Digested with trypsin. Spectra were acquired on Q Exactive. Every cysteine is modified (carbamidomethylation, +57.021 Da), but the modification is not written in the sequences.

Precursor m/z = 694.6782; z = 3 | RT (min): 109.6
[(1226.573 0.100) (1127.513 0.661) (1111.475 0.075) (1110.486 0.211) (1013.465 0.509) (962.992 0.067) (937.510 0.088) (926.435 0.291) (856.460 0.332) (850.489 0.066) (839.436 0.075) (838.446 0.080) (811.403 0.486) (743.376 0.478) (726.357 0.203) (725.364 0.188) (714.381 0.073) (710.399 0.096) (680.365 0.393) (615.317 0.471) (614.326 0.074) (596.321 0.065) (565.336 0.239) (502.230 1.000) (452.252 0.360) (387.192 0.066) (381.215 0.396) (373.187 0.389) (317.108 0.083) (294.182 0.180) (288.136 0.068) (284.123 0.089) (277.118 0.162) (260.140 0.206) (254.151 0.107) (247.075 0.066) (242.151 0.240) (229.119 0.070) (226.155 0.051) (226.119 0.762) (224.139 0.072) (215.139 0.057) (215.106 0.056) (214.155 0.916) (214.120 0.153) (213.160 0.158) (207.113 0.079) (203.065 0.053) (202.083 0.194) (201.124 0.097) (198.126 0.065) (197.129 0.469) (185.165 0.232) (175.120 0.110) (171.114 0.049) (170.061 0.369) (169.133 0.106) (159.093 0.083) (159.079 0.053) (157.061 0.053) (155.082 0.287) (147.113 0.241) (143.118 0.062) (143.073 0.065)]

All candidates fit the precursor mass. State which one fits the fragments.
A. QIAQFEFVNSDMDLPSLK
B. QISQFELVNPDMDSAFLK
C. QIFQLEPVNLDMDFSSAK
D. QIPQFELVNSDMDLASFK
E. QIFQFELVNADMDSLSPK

Best fit: D
b and y ions matched: 2 for A, 6 for B, 6 for C, 15 for D and 2 for E.

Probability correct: 0.99
Marked peaks: 502.23 int PQFE; 214.16 a2; 226.12 int PQ; 1127.51 y10; 1013.47 y9; 811.40 y7; 743.38 b6; 615.32 int PQFEL; 381.22 y3; 680.37 y6; 373.19 int PQF; 452.25 y4; 856.46 b7; 926.44 y8; 147.11 y1; 242.15 b2; 565.34 y5; 185.17 int LV-CO; 1110.49 y10-NH3; 202.08 int NS; 725.36 b6-H2O; 294.18 y2; 277.12 int FE; 213.16 int LV; 214.12 int VN; 1226.57 y11; 201.12 int DL-CO; 937.51 b8-H2O; 317.11 int NSD; 838.45 b7-H2O; 839.44 b7-NH3; 614.33 b5; 714.38 int PQFELV; 224.14 b2-H2O; 229.12 int DL; 247.08 int DM; 198.13 int PQ-CO; 596.32 b5-H2O; 159.08 int AS; 203.07 int SD